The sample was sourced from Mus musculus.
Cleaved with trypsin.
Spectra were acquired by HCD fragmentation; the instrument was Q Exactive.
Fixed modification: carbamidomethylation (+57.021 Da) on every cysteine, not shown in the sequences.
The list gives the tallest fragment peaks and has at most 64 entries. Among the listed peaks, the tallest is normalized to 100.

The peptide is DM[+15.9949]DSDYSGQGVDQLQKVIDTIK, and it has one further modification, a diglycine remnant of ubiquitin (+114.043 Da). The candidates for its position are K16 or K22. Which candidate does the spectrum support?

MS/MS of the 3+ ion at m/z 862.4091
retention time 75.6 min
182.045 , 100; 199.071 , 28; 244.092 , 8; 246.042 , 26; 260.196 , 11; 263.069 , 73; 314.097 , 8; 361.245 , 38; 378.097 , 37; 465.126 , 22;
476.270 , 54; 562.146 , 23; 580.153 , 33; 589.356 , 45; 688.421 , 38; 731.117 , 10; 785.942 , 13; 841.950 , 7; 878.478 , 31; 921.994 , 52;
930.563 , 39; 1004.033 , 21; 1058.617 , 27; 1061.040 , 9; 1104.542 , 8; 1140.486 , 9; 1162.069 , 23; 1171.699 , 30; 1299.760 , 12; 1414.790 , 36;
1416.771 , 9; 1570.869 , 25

When tested against y4 at 476.270, y5 at 589.356 and y6 at 688.421, the placement at K16 holds and the placement at K22 does not. The site is K16, and the peptide is written DM[+15.9949]DSDYSGQGVDQLQK[+114.0429]VIDTIK.

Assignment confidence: 99%
Assigned peaks: y2 +IK 260.20; y3 +T 361.25; y4 +D 476.27; y5 +I 589.36; y6 +V 688.42; y7 +K[+114.0429] 930.56; y8 +Q 1058.62; y9 +L 1171.70; y10 +Q 1299.76; y11 +D 1414.79; y13 +GV 1570.87; y13 2+ 785.94; y15 2+ +GQ 878.48; y16 2+ +S 921.99; y18 2+ +DY 1061.04; y20 2+ +DS 1162.07; b2 +DM[+15.9949] 263.07; b3 +D 378.10; b4 +S 465.13; b5 +D 580.15; b2-CH4SO 199.07; b3-CH4SO 314.10; b5-H2O 562.15; DQ internal 244.09